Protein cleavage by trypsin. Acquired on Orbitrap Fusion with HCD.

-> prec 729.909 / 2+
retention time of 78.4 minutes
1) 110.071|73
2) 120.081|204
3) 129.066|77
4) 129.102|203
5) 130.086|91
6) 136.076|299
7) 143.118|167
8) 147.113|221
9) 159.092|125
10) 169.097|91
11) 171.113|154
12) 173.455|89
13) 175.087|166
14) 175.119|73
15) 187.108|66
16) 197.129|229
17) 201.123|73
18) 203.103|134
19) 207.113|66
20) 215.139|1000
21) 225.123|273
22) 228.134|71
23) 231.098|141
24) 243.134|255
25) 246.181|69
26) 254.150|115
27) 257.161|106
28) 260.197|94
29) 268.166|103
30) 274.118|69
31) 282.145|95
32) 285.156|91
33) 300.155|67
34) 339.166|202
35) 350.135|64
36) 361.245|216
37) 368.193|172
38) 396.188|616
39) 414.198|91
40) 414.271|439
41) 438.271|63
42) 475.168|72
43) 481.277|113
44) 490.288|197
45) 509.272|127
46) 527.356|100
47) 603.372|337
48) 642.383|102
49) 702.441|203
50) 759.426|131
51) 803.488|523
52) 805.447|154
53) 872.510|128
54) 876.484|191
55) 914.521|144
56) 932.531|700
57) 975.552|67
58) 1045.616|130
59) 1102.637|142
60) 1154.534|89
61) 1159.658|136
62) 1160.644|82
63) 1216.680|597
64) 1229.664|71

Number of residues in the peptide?
14 residues in total.

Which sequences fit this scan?
1. ELGGGLETVLETLK (confident)

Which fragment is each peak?
- 215.139: a2
- 932.531: y8
- 396.188: b5-H2O
- 1216.680: y12
- 803.488: y7
- 603.372: y5
- 225.123: b2-H2O
- 243.134: b2
- 147.113: y1
- 361.245: y3
- 129.102: y1-H2O
- 702.441: y6
- 339.166: b4-H2O
- 490.288: y4
- 143.118: internal LG-CO
- 171.113: internal LG
- 914.521: y8-H2O
- 1102.637: y10
- 231.098: internal ET
- 1159.658: y11
- 203.103: internal ET-CO
- 1045.616: y9
- 509.272: b6-H2O
- 282.145: b3-H2O
- 260.197: y2
- 414.198: b5
- 285.156: internal LGGG
- 130.086: y1-NH3
- 201.123: internal TV
- 228.134: internal LGG
- 300.155: b3

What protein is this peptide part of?
AmmeMemoRadiSam system, radical SAM enzyme (SMUL_0070, A0AA86AK40, Sulfurospirillum multivorans), residues 185 to 198.

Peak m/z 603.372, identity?
Ion: y5. m/z: 603.372. Corresponds to the last 5 residues (LETLK), charge 1+.

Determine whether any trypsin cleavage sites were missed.
None were missed.